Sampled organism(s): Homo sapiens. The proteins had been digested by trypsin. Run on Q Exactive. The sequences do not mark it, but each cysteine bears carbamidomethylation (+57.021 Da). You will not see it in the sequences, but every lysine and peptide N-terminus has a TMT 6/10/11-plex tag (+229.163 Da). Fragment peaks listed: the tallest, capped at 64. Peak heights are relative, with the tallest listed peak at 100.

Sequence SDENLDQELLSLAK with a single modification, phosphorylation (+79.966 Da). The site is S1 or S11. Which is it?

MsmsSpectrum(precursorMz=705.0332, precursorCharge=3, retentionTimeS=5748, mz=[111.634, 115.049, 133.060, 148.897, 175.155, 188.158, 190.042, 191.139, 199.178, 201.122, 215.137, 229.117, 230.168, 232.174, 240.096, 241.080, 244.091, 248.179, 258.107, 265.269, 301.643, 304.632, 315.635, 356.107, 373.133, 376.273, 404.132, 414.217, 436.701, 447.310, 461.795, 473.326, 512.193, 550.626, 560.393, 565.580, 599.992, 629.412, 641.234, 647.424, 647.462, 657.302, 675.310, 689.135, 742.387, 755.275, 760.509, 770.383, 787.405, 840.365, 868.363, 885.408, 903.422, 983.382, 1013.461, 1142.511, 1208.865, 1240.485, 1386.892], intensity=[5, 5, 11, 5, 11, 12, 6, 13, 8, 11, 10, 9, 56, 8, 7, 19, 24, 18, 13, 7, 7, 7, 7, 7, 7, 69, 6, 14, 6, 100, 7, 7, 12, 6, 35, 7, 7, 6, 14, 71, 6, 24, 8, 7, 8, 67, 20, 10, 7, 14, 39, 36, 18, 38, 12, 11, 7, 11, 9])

The residue carrying it is S1: S[Phospho]DENLDQELLSLAK. Judged by y4 at 647.424, b4 at 755.275 and b5 at 868.363, the fit is to S1 and not to S11.

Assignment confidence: 99%
Annotation: 376.273 is y1, 447.310 is y2, 560.393 is y3, 647.424 is y4, 760.509 is y5, 512.193 is b2, 641.234 is b3, 755.275 is b4, 868.363 is b5, 983.382 is b6, 1240.485 is b8, 629.412 is y4-H2O, 414.217 is b2-H3PO4, 657.302 is b4-H3PO4, 770.383 is b5-H3PO4, 885.408 is b6-H3PO4, 1013.461 is b7-H3PO4, 1142.511 is b8-H3PO4, 840.365 is a5, 201.122 is int. LS, 229.117 is int. LD, 240.096 is int. QE-H2O, 244.091 is int. EN, 258.107 is int. QE, 373.133 is int. DQE, 230.168 is cleaved tag